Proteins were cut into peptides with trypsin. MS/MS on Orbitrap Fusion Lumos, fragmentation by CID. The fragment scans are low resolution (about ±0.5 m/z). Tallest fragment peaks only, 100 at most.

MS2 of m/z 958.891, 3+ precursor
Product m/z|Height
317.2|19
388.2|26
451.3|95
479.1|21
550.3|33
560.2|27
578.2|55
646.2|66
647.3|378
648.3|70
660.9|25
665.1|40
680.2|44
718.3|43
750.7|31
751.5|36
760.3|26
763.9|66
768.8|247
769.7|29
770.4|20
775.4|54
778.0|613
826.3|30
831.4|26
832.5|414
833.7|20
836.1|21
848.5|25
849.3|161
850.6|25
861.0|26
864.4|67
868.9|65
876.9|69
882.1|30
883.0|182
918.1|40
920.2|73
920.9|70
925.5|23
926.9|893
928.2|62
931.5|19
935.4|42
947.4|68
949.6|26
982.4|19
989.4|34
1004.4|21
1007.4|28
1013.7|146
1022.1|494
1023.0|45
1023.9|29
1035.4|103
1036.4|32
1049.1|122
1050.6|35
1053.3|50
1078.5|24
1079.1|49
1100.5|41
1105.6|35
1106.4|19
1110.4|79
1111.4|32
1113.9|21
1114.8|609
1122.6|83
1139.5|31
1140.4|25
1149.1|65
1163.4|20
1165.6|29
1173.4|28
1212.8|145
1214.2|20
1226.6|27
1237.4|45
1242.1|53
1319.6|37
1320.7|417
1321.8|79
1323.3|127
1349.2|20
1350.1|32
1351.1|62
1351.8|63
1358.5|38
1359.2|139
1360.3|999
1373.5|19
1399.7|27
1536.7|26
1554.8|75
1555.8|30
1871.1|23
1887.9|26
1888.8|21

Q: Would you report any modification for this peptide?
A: Yes. Modification(s): a TMTpro tag on the N-terminus, a TMTpro tag on K9 and a TMTpro tag on K19.

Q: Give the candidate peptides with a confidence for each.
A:
#1 [TMTpro]-SSVSLAWSK[TMTpro]PIYDGGAPVK[TMTpro] (0.99)

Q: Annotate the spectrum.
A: y_1 at 451.3; y_3 at 647.3; y_4 at 718.3; y_5 at 775.4; y_6 at 832.5; y_7 at 947.4; y_8 at 1110.4; y_10 at 1320.7; y_10^2 at 660.9; y_11^2 at 876.9; y_13^2 at 1013.7; y_14^2 at 1049.1; y_16^2 at 1149.1; y_18^2 at 1242.1; b_2 at 479.1; b_3 at 578.2; b_6 at 849.3; b_7 at 1035.4; b_8 at 1122.6; b_9 at 1554.8; b_9^2 at 778.0; b_11^2 at 883.0; b_13^2 at 1022.1; b_14^2 at 1050.6; b_15^2 at 1079.1; b_16^2 at 1114.8; b_18^2 at 1212.8; b_3-H2O at 560.2; b_6-H2O at 831.4; b_9-H2O^2 at 768.8; y_3 isotope at 648.3; b_7 isotope at 1036.4; y_8 isotope at 1111.4; y_10 isotope at 1321.8; b_9 isotope at 1555.8